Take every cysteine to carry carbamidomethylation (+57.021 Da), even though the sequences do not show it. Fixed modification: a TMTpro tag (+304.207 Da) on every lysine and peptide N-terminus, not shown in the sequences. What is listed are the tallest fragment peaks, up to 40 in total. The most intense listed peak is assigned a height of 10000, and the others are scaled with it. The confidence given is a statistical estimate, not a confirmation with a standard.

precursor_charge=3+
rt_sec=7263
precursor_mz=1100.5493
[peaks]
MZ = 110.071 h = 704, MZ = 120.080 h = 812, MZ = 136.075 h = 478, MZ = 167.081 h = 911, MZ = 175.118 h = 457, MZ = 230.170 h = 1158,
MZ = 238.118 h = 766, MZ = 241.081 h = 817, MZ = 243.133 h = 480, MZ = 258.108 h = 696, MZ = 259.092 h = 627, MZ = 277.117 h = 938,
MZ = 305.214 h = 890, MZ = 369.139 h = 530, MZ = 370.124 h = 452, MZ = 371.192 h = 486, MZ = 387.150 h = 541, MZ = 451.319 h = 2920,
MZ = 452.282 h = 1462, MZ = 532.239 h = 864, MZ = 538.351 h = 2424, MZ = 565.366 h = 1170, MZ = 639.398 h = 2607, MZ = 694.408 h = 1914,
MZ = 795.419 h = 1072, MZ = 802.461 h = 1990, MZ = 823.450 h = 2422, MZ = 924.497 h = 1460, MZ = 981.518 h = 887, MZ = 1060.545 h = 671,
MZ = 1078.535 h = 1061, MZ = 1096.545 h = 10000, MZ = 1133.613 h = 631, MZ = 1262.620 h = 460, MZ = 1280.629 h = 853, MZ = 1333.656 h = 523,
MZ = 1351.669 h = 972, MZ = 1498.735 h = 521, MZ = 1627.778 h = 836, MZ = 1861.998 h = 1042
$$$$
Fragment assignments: 451.32 y(1), 538.35 y(2), 639.40 y(3), 802.46 y(4), 1060.55 y(6), 452.28 b(1), 565.37 b(2), 694.41 b(3), 823.45 b(4), 924.50 b(5), 981.52 b(6), 1096.55 b(7), 1280.63 b(9), 1351.67 b(10), 1498.74 b(11), 1627.78 b(12), 1078.54 b(7)-18, 1262.62 b(9)-18, 1333.66 b(10)-18, 241.08 int EE-18, 243.13 int LE, 258.11 int QE, 259.09 int EE, 277.12 int FE, 369.14 int QEE-18, 371.19 int EIQ, 387.15 int QEE, 532.24 int PSAFE, 120.08 imm F, 136.08 imm Y, 305.21 intact tag
Ranking:
#1 FLEETGDPSAFEIQEELEEYTSK (secure)
PTMs: only the fixed ones | Share of listed intensity explained: 86% | Cleavages seen: 16 of 22 | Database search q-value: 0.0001 | Precursor neutral mass: 3298.626 Da | Order not shown by the fragments: P8-S9, I13-L17

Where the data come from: Sample: Mus musculus. Conditions of this sample: material: chondrocytes; extract: total protein (unenriched); fraction: 04. Proteins were digested with trypsin. The mass spectrometer was Orbitrap Fusion Lumos.